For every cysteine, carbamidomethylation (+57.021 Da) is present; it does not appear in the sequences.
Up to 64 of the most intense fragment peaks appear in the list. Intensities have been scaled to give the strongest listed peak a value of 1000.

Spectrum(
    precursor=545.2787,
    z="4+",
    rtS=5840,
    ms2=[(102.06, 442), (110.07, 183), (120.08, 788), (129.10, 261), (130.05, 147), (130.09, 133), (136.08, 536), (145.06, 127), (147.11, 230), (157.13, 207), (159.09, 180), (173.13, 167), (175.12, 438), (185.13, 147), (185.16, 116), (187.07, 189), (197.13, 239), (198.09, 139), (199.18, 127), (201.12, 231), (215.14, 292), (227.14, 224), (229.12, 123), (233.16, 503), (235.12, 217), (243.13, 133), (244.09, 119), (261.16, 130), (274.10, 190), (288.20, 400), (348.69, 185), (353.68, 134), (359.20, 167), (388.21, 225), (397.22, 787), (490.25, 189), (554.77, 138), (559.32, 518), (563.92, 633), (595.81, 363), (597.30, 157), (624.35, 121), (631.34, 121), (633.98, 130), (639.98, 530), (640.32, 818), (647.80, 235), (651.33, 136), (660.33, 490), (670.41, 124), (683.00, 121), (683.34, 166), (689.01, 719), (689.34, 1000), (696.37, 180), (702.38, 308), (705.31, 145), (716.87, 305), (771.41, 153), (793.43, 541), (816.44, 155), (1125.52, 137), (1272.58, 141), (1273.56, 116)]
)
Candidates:
  IFGRPVVDGEEGEPHSISPR, 0.99
Modified residues: none
Precursor mass error: -0.4 ppm
Explained intensity: 50%
Cleavages seen: 11 of 19
Source protein: Dual specificity mitogen-activated protein kinase kinase 2 (MAP2K2, P36507)
Protein's organism: Homo sapiens
Interpreted peaks: 102.06: Imm-E, 110.07: Imm-H, 120.08: Imm-F, 175.12: y1, 233.16: a2, 261.16: b2, 348.69: y6++, 359.20: y3, 388.21: y7-H2O++, 397.22: y7++, 490.25: y9++, 554.77: y10++, 559.32: y5, 639.98: y18+++, 640.32: y18+++ isotope, 647.80: y12++, 689.01: y19+++, 689.34: y19+++ isotope, 696.37: y6, 705.31: y13++, 793.43: y7

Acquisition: The origin of the sample is Homo sapiens. Sample conditions: material: colorectal tissue, microdissected cells (FFPE); clinical group: cancer. Fragmentation type: HCD.